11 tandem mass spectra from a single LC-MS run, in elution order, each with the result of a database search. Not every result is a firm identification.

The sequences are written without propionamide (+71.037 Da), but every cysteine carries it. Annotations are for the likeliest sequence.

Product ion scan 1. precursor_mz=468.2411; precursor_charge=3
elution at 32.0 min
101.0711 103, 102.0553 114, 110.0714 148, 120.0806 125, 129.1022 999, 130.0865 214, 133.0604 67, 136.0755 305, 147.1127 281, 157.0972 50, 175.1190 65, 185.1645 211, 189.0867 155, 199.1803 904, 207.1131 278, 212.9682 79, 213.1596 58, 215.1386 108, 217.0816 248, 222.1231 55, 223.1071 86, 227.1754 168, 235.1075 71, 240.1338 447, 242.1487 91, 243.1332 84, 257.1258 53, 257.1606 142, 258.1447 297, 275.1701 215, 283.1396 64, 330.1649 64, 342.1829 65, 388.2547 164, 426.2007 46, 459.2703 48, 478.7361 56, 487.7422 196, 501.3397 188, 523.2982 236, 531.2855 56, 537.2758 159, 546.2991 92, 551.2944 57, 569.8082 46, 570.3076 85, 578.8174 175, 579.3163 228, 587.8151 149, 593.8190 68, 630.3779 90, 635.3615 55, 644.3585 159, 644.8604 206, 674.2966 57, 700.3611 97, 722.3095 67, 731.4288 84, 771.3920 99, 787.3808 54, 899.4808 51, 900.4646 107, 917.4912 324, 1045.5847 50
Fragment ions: 175.1190 (y1 +R); 459.2703 (y5); 546.2991 (y6 +S); 342.1829 (y7^2 +H); 487.7422 (y10^2 +GFS); 537.2758 (y11^2 +V); 593.8190 (y12^2 +I); 217.0816 (b2 +SE); 330.1649 (b3 +I); 478.7361 (y10-18^2); 189.0867 (a2); 102.0553 (immonium E); 110.0714 (immonium H); 120.0806 (immonium F)
Putative peptide: SEIVGFSHSGAVGR
Est. probability: 0.90
Lower-ranked matches: none close
Monoisotopic mass: 1401.7001 Da | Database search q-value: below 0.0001 | Protein match: Plakophilin-2 (PKP2, A4IF71) | Protein's organism: Bos taurus
Probable second peptide in the scan: LIEKGETELIQK (3+), giving 147.1127 (y1); 227.1754 (b2); 275.1701 (y2); 388.2547 (y3); 501.3397 (y4); 630.3779 (y5); 731.4288 (y6); 900.4646 (b8); 917.4912 (y8); 1045.5847 (y9)

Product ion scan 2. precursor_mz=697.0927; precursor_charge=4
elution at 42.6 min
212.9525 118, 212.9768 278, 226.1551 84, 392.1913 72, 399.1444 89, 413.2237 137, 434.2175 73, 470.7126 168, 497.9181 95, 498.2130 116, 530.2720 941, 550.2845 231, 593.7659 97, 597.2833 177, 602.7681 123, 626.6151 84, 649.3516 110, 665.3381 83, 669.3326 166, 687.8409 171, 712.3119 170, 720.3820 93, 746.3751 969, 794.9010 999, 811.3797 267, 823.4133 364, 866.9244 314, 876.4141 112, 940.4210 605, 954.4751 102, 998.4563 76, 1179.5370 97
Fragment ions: 413.2237 (y3 +THR); 550.2845 (y4 +H); 649.3516 (y5 +V); 720.3820 (y6 +A); 954.4751 (y8 +SF); 669.3326 (y12^2); 746.3751 (y14^2 +PG); 497.9181 (y14^3); 794.9010 (y15^2 +P); 530.2720 (y15^3); 823.4133 (y16^2 +G); 866.9244 (y17^2 +S); 399.1444 (b3 +NM(ox)H); 498.2130 (b4 +V); 597.2833 (b5 +V); 712.3119 (b6 +D); 811.3797 (b7 +V); 940.4210 (b8 +E); 470.7126 (b8^2); 434.2175 (b4-64); 876.4141 (b8-64); 1179.5370 (b11-18)
Putative peptide: NM(ox)HVVDVELSGPPGPTGQSFAVHTHR
Est. probability: 0.99
Lower-ranked matches: none close
Monoisotopic mass: 2784.3402 Da | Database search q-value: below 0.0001 | Protein match: Aspartate dehydrogenase domain-containing protein (ASPDH, A0AAA9SND2) | Protein's organism: Bos taurus

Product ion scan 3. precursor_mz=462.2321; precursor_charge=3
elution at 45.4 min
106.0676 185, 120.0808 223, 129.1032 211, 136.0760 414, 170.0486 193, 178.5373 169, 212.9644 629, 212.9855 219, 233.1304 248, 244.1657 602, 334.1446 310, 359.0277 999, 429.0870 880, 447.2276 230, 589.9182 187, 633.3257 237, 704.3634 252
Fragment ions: 244.1657 (y2 +PK); 633.3257 (y5 +EM(ox)I); 704.3634 (y6 +A); 334.1446 (b3 +SVM(ox)); 447.2276 (b4 +L); 129.1032 (y1-18); 136.0760 (immonium Y)
Putative peptide: SVM(ox)LYAAEM(ox)IPK
Est. probability: 0.90
Lower-ranked matches: none close
Monoisotopic mass: 1383.6778 Da | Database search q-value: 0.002 | Protein match: Signal recognition particle 19 kDa protein (SRP19, Q3ZBG7) | Protein's organism: Bos taurus

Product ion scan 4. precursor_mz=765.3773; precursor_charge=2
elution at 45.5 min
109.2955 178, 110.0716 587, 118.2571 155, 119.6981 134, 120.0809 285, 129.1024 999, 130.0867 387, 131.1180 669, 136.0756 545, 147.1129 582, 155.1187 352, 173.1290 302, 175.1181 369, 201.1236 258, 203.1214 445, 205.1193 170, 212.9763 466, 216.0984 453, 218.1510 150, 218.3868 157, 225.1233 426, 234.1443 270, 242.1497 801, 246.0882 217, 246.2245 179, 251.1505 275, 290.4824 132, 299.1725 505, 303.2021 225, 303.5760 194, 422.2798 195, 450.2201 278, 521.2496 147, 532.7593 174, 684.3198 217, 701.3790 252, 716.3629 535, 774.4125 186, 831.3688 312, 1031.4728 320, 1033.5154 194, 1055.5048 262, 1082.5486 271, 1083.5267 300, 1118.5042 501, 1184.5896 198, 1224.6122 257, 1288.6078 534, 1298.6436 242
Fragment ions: 147.1129 (y1 +K); 234.1443 (y2 +S); 450.2201 (y4 +SE); 684.3198 (y6 +YA); 1031.4728 (y9 +SLM(ox)); 1118.5042 (y10 +S); 1288.6078 (y12 +GL); 242.1497 (b2 +LQ); 299.1725 (b3 +G); 129.1024 (y1-18); 130.0867 (y1-17); 1224.6122 (y12-64); 225.1233 (b2-17); 136.0756 (immonium Y)
Putative peptide: LQGLSSLM(ox)YASESK
Est. probability: 0.99
Lower-ranked matches: none close
Monoisotopic mass: 1528.7443 Da | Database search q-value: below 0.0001 | Protein match: Tetratricopeptide repeat domain 39C (TTC39C, A0AAA9S2M3) | Protein's organism: Bos taurus

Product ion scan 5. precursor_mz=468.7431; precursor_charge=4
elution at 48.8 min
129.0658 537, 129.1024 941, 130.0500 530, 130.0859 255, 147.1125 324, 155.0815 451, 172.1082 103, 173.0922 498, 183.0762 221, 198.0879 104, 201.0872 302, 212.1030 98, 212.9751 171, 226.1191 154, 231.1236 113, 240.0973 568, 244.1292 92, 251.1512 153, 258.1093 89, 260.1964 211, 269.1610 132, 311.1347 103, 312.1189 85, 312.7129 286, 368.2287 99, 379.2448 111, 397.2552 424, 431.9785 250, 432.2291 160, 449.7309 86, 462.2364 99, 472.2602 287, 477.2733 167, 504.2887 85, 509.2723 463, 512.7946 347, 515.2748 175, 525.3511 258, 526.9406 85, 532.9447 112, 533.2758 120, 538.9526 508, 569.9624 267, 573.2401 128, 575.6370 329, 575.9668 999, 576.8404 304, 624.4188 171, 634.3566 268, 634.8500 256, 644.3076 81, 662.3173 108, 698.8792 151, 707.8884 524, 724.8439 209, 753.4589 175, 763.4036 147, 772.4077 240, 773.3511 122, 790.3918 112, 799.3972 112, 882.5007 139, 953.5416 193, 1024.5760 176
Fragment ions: 147.1125 (y1 +K); 260.1964 (y2 +L); 397.2552 (y3 +H); 525.3511 (y4 +K); 624.4188 (y5 +V); 312.7129 (y5^2); 753.4589 (y6 +E); 882.5007 (y7 +E); 953.5416 (y8 +A); 477.2733 (y8^2); 1024.5760 (y9 +A); 512.7946 (y9^2); 576.8404 (y10^2 +K); 634.3566 (y11^2 +D); 707.8884 (y12^2 +F); 472.2602 (y12^3); 772.4077 (y13^2 +E); 515.2748 (y13^3); 538.9526 (y14^3 +A); 130.0500 (b1 +(ac)-S); 258.1093 (b2 +Q); 129.1024 (y1-18); 130.0859 (y1-17); 379.2448 (y3-18); 368.2287 (y6-18^2); 698.8792 (y12-18^2); 763.4036 (y13-18^2); 240.0973 (b2-18); 311.1347 (b3-18); 312.1189 (b3-17); 173.0922 (AE-28 internal); 183.0762 (AE-18 internal); 201.0872 (AE internal); 244.1292 (DK internal); 251.1512 (HL internal); 462.2364 (FDKA internal)
Putative peptide: (ac)-SQAEFDKAAEEVKHLK
Est. probability: 0.99
Lower-ranked matches: none close
Monoisotopic mass: 1870.9425 Da | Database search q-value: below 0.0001 | Protein match: Acyl-CoA-binding protein (DBI, P07107) | Protein's organism: Bos taurus

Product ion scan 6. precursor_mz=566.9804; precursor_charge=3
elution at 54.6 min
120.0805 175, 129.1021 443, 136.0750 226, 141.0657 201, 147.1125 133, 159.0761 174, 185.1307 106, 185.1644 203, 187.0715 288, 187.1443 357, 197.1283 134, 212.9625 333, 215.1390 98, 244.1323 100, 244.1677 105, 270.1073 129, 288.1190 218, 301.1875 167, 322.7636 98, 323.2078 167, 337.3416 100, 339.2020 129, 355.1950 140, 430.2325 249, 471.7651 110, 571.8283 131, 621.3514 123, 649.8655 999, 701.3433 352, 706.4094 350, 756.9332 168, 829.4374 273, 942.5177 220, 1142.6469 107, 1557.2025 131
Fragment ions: 147.1125 (y1 +K); 244.1677 (y2 +P); 301.1875 (y3 +G); 430.2325 (y4 +E); 701.3433 (y7 +GVD); 829.4374 (y8 +K); 942.5177 (y9 +I); 471.7651 (y9^2); 1142.6469 (y11 +SL); 571.8283 (y11^2); 621.3514 (y12^2 +V); 649.8655 (y13^2 +G); 706.4094 (y14^2 +I); 756.9332 (y15^2 +T); 187.0715 (b2 +AD); 288.1190 (b3 +T); 129.1021 (y1-18); 270.1073 (b3-18); 159.0761 (a2); 187.1443 (TI-28 internal); 197.1283 (TI-18 internal); 215.1390 (TI internal)
Putative peptide: ADTIGVSLIKGVDEGPK
Est. probability: 0.99
Lower-ranked matches: none close
Monoisotopic mass: 1697.9200 Da | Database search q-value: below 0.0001 | Protein match: Glycerol-3-phosphate dehydrogenase [NAD(+)], cytoplasmic (GPD1, Q5EA88) | Protein's organism: Bos taurus

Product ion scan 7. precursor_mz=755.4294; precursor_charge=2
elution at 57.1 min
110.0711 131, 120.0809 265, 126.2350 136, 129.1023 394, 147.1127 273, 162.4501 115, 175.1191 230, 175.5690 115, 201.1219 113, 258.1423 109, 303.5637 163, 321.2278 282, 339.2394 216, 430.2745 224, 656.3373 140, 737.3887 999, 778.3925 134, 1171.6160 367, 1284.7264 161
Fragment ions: 147.1127 (y1 +K); 1171.6160 (y10); 1284.7264 (y11 +L); 339.2394 (b3 +KPL); 129.1023 (y1-18); 258.1423 (y2-17); 321.2278 (b3-18)
Putative peptide: KPLPDTVLEELQK
Est. probability: 0.90
Lower-ranked matches: none close
Monoisotopic mass: 1508.8450 Da | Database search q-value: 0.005 | Protein match: Superkiller complex protein 3 (SKIC3, A0A3Q1M8Y4) | Protein's organism: Bos taurus

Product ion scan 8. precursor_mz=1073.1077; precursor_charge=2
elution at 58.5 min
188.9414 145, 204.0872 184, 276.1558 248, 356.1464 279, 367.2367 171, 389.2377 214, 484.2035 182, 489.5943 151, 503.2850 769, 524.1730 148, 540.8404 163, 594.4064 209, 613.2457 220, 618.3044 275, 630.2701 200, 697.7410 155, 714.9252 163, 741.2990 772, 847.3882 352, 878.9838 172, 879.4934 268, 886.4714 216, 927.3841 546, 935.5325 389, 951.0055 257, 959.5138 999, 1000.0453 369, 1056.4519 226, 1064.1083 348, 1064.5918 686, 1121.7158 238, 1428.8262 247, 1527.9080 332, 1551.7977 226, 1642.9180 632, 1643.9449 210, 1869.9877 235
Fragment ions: 276.1558 (y2 +EK); 389.2377 (y3 +L); 503.2850 (y4 +N); 618.3044 (y5 +D); 1551.7977 (y14); 959.5138 (y17^2 +PIR); 594.4064 (b5); 1121.7158 (b10); 1428.8262 (b13 +SGY); 714.9252 (b13^2); 1527.9080 (b14 +V); 1642.9180 (b15 +D); 878.9838 (b16^2 +N); 935.5325 (b17^2 +L); 1000.0453 (b18^2 +E); 951.0055 (y17-17^2); 1064.1083 (prec-18^2); 1064.5918 (prec-17^2); 879.4934 (b16^2+i)
Putative peptide: VKPIRPIGIFSGYVDNLEK
Est. probability: 0.99
Lower-ranked matches: none close
Monoisotopic mass: 2144.1994 Da | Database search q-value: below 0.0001

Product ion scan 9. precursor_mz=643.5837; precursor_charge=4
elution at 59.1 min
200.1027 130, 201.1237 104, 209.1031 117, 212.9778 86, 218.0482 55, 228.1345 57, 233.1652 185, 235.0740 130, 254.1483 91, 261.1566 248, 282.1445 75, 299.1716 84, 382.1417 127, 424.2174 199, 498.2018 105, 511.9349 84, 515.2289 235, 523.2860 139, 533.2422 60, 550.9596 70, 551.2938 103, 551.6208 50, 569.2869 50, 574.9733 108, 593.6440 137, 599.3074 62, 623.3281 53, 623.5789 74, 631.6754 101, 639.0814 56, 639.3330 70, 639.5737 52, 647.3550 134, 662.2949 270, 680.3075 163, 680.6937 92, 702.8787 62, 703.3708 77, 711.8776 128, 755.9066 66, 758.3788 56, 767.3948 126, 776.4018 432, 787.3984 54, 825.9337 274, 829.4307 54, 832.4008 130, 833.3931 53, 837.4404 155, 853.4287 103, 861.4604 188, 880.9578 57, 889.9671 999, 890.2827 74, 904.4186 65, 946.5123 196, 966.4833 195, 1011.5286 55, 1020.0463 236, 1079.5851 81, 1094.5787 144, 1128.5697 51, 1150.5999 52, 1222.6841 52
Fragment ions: 261.1566 (y3 +GGK); 424.2174 (y4 +Y); 523.2860 (y5 +V); 837.4404 (y9); 966.4833 (y10 +E); 1094.5787 (y11 +K); 1222.6841 (y12 +K); 647.3550 (y13^2 +A); 711.8776 (y14^2 +E); 776.4018 (y15^2 +E); 825.9337 (y16^2 +V); 550.9596 (y16^3); 861.4604 (y17^2 +A); 889.9671 (y18^2 +G); 593.6440 (y18^3); 946.5123 (y19^2 +L); 1020.0463 (y20^2 +F); 758.3788 (y22^3 +SM(ox)); 200.1027 (b2 +QA); 299.1716 (b3 +V); 533.2422 (b5 +SM(ox)); 680.3075 (b6 +F); 702.8787 (y14-18^2); 703.3708 (y14-17^2); 767.3948 (y15-18^2); 880.9578 (y18-18^2); 1011.5286 (y20-17^2); 1128.5697 (y22-17^2); 282.1445 (b3-17); 515.2289 (b5-18); 662.2949 (b6-18); 832.4008 (b8-18); 833.3931 (b8-17); 904.4186 (b9-17); 639.0814 (prec-18^4); 639.3330 (prec-17^4); 201.1237 (TV internal); 228.1345 (GAV internal); 235.0740 (SM(ox) internal); 382.1417 (SM(ox)F internal); 551.2938 (y16^3+i)
Putative peptide: QAVSM(ox)FLGAVEEAKKEGGTVVYGGK
Est. probability: 0.99
Lower-ranked matches: none close
Monoisotopic mass: 2570.3050 Da | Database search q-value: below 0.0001 | Protein match: Alpha-aminoadipic semialdehyde dehydrogenase (ALDH7A1, Q2KJC9) | Protein's organism: Bos taurus

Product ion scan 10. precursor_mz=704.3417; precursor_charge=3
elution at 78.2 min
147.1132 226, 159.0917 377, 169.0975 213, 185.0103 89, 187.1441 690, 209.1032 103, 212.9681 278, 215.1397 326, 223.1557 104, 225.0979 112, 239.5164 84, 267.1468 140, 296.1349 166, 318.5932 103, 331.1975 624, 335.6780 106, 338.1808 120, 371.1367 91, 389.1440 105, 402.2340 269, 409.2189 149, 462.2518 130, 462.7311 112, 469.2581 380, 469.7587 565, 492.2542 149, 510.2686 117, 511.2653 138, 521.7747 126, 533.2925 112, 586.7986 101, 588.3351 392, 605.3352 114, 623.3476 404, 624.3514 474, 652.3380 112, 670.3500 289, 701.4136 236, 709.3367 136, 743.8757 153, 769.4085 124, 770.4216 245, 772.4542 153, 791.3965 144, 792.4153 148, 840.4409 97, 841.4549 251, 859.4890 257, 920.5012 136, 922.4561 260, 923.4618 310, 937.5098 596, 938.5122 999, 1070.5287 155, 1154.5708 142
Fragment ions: 147.1132 (y1 +K); 331.1975 (y3 +PS); 402.2340 (y4 +A); 588.3351 (y6 +SV); 701.4136 (y7 +L); 772.4542 (y8 +A); 859.4890 (y9 +S); 389.1440 (b3 +DSW); 371.1367 (b3-18); 159.0917 (immonium W)
Putative peptide: DSWNSGIITMM(ox)SALSVAPSK
Est. probability: 0.50
Lower-ranked matches: DSWNSGIITM(ox)MSALSVAPSK [0.40]
Too few site-determining ions to place the modification firmly.
Protein match: MICOS complex subunit MIC13 (MICOS13, A0AAA9TCD6) | Protein's organism: Bos taurus

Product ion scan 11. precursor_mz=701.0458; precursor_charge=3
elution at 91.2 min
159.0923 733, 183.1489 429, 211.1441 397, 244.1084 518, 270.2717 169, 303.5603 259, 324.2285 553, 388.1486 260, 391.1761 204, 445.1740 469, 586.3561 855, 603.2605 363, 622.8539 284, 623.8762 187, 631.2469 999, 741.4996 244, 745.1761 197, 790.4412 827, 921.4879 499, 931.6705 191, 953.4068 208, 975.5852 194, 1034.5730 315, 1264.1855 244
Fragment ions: 586.3561 (y6); 790.4412 (y8 +GF); 921.4879 (y9 +M); 1034.5730 (y10 +L); 622.8539 (y12^2 +PL); 388.1486 (b3 +(pyro)-QEF); 445.1740 (b4 +G); 631.2469 (b5 +W); 183.1489 (LP-28 internal); 211.1441 (LP internal); 244.1084 (GW internal); 324.2285 (ILP internal); 391.1761 (FGW internal); 159.0923 (immonium W)
Putative peptide: (pyro)-QEFGWILPLLMGFPLTAGK
Est. probability: 0.90
Lower-ranked matches: none close
Monoisotopic mass: 2100.1118 Da | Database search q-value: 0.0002 | Protein match: Carboxylic ester hydrolase (BREH1, Q5MYB8) | Protein's organism: Bos taurus

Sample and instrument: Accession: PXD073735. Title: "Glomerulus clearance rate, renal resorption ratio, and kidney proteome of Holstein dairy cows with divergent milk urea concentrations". This sample is of Bos taurus origin. The digest was prepared with trypsin. Instrument of acquisition: Q Exactive HF.